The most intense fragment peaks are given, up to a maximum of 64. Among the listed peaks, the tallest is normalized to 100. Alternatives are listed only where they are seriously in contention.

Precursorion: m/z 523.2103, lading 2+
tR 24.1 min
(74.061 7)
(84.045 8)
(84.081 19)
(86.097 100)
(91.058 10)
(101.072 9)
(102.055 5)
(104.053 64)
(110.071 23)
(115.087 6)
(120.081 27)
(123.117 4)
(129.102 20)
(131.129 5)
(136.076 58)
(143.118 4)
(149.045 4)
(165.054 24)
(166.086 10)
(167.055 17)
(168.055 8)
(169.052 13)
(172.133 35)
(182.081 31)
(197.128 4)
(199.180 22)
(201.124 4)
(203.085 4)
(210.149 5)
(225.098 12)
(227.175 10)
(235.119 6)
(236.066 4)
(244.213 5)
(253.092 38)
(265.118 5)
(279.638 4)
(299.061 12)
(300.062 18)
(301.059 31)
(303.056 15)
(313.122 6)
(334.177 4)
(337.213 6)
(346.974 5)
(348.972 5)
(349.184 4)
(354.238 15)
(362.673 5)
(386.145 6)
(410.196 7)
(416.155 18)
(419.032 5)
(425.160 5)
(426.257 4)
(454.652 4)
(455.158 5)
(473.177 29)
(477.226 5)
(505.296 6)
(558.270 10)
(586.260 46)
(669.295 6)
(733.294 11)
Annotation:
mz,ion
182.081,y1
313.122,y2
253.092,b2
416.155,b3
473.177,b4
586.260,b5
733.294,b6
669.295,b6-CH4SO
225.098,a2
558.270,a5
334.177,internal-YGI
86.097,immonium L/I
104.053,immonium M
110.071,immonium H
136.076,immonium Y
Match: DHYGIM[Oxidation]MY
Posterior probability: 98%
Lower-ranked matches: none
Elemental formula: C46H64N10O14S2 | Calculated monoisotopic mass: 1044.4045 Da | Mass error: +1.5 ppm | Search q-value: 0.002 | Measured neutral mass: 1044.406 Da | Order not fixed by the main ion series: D1-H2

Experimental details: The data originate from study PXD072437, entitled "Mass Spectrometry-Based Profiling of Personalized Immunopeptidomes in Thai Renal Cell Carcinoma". The sample was prepared from Homo sapiens. No digest: the peptides were measured without adding a protease. These spectra were measured on Q Exactive HF.